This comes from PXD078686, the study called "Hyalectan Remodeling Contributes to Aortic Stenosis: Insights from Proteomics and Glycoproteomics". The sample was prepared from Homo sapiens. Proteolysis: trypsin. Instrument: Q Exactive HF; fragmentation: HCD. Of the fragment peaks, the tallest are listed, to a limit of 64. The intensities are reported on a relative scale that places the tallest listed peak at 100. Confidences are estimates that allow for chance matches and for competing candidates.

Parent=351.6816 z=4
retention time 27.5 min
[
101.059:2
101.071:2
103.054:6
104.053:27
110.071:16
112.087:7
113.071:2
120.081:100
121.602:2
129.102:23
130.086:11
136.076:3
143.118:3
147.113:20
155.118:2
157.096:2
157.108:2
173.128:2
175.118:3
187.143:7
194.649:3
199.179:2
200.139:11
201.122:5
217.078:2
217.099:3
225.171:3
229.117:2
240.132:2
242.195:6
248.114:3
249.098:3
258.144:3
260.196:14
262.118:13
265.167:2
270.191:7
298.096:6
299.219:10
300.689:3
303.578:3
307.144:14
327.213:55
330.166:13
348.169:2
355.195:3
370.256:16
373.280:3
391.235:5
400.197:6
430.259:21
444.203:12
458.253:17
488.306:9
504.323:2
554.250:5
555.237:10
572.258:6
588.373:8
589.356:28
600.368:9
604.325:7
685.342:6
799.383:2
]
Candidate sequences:
  RLGMFNIQHC(+57.02)K - very high, 99%
Mods: carbamidomethylation on C10
Formula: C60H98N20O15S2
Monoisotopic mass: 1402.6962 Da
Error: +0.8 ppm
Explained intensity: 66%
Cleavages seen: 9 of 10
Neutral mass: 1402.697 Da
Residues whose order the peaks leave open: R1-L2
Fragment annotation: y(1)+ 147.113, y(2)+ 307.144, y(3)+ 444.203, y(4)+ 572.258, y(5)+ 685.342, y(5)+++ 229.117, y(6)+ 799.383, y(6)++ 400.197, b(2)+ 270.191, b(3)+ 327.213, b(4)+ 458.253, y(1)-H2O+ 129.102, y(1)-NH3+ 130.086, y(4)-H2O+ 554.250, y(4)-NH3+ 555.237, a(2)+ 242.195, a(3)+ 299.219, a(4)+ 430.259, int FN 262.118, int HC(+57.02) 298.096, Q immonium 101.071, M immonium 104.053, H immonium 110.071, R-NH3 immonium 112.087, F immonium 120.081